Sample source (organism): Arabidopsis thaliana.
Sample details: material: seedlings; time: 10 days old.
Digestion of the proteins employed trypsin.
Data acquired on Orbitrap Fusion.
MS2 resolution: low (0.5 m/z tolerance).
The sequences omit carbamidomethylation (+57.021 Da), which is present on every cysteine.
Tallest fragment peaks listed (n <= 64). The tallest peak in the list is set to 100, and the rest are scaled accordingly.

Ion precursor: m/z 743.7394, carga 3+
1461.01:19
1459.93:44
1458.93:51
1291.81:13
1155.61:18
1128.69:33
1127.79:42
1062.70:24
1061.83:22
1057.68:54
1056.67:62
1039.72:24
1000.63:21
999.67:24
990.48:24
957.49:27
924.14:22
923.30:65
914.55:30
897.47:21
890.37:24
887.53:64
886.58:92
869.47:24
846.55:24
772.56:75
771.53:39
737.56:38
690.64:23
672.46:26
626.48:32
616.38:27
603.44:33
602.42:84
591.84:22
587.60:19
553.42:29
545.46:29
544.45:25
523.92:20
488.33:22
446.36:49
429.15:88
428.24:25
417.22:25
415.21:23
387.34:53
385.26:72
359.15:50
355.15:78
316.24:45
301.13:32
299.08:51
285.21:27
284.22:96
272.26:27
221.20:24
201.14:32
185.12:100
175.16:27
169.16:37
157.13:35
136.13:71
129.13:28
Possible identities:
1. [+42.0106]-AAVTPAFAPAYAGINGLGVSLAR [0.85]
2. something unlisted [0.15]
Modifications: acetylation on the N-terminus; Elemental formula: C102H161N27O29; Calculated monoisotopic mass: 2228.1954 Da; Share of listed intensity explained: 54%; Residues whose order the peaks leave open: A1-A2, P5-A6, F7-A8, P9-Y11, G16-L17, L21-A22
Marked peaks:
1461.01:19 "?"
1459.93:44 "y15 iso1"
1458.93:51 "y15"
1291.81:13 "?"
1155.61:18 "b12-18"
1128.69:33 "y12 iso1"
1127.79:42 "y12"
1062.70:24 "?"
1061.83:22 "?"
1057.68:54 "?"
1056.67:62 "y11"
1039.72:24 "?"
1000.63:21 "?"
999.67:24 "y10"
990.48:24 "?"
957.49:27 "?"
924.14:22 "?"
923.30:65 "y19^2"
914.55:30 "?"
897.47:21 "?"
890.37:24 "?"
887.53:64 "y9 iso1"
886.58:92 "y9"
869.47:24 "y9-17"
846.55:24 "?"
772.56:75 "y8"
771.53:39 "b8"
737.56:38 "?"
690.64:23 "?"
672.46:26 "?"
626.48:32 "?"
616.38:27 "?"
603.44:33 "y6 iso1"
602.42:84 "y6"
591.84:22 "?"
587.60:19 "b12^2"
553.42:29 "b6"
545.46:29 "y5"
544.45:25 "?"
523.92:20 "?"
488.33:22 "?"
446.36:49 "y4"
429.15:88 "?"
428.24:25 "y4-18"
417.22:25 "?"
415.21:23 "?"
387.34:53 "?"
385.26:72 "b4"
359.15:50 "y3"
355.15:78 "?"
316.24:45 "?"
301.13:32 "?"
299.08:51 "?"
285.21:27 "?"
284.22:96 "b3"
272.26:27 "?"
221.20:24 "?"
201.14:32 "?"
185.12:100 "b2"
175.16:27 "y1"
169.16:37 "?"
157.13:35 "a2 or y1-18"
136.13:71 "immonium Y"
129.13:28 "?"